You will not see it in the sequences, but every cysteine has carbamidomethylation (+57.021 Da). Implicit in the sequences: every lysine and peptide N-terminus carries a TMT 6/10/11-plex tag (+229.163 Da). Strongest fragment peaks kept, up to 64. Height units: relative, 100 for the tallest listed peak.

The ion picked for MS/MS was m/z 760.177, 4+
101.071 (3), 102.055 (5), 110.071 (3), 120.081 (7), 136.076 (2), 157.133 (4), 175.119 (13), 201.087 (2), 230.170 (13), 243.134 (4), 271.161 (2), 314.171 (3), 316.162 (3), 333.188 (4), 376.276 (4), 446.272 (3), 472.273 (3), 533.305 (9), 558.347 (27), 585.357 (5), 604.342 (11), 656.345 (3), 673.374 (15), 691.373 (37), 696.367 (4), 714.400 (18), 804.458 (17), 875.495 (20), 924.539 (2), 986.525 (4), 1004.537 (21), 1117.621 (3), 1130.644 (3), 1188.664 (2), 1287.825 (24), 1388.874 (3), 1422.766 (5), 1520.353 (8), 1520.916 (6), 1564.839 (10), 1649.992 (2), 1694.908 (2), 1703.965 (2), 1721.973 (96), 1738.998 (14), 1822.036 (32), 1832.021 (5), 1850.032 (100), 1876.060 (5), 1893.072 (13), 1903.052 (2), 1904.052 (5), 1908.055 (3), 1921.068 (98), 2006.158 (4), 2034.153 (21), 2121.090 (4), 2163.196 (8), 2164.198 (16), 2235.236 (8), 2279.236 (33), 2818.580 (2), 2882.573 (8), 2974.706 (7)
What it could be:
* KVEKDTMSDQALEALSASLGTR (prob. 0.99)
PTMs: only the fixed ones
Chemical formula: C121[13C]12H228N31[15N]3O43S
Share of listed intensity explained: 73%
From protein: Calpastatin (CAST, P20810)
Taxon: Homo sapiens
Order not shown by the fragments: K1-D5, M7-D9, G20-T21
Identified fragments: 101.071 is Imm-Q | 102.055 is Imm-E | 175.119 is y_1 | 201.087 is int. EA | 230.170 is cleaved tag | 243.134 is int. LE | 314.171 is int. ALE | 316.162 is y_3-NH3 | 333.188 is y_3 | 446.272 is y_4 | 533.305 is y_5 | 604.342 is y_6 | 691.373 is y_7 | 804.458 is y_8 | 875.495 is y_9 | 986.525 is y_10-H2O | 1004.537 is y_10 | 1117.621 is y_11 | 1188.664 is y_12 | 1287.825 is b_5 | 1388.874 is b_6 | 1703.965 is b_9-H2O | 1721.973 is b_9 | 1822.036 is a_10 | 1832.021 is b_10-H2O | 1850.032 is b_10 | 1893.072 is a_11 | 1903.052 is b_11-H2O | 1904.052 is b_11-NH3 | 1921.068 is b_11 | 2006.158 is a_12 | 2034.153 is b_12 | 2163.196 is b_13 | 2164.198 is b_13 iso1

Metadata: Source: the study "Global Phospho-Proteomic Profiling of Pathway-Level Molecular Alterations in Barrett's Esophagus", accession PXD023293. Sample organism: Homo sapiens. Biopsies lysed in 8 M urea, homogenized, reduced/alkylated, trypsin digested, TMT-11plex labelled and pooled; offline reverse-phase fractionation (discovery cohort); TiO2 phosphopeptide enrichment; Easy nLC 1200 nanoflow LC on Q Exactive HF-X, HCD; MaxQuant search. Conditions of this sample: material: esophageal biopsy; multiplexed: Barrett's esophagus, paired adjacent normal and non-Barrett's control biopsies. The protein sample was treated with trypsin for digestion. MS/MS acquired on Q Exactive HF-X. Peaks come from MaxQuant's processed lists, in which most multiply charged fragments are given as 1+.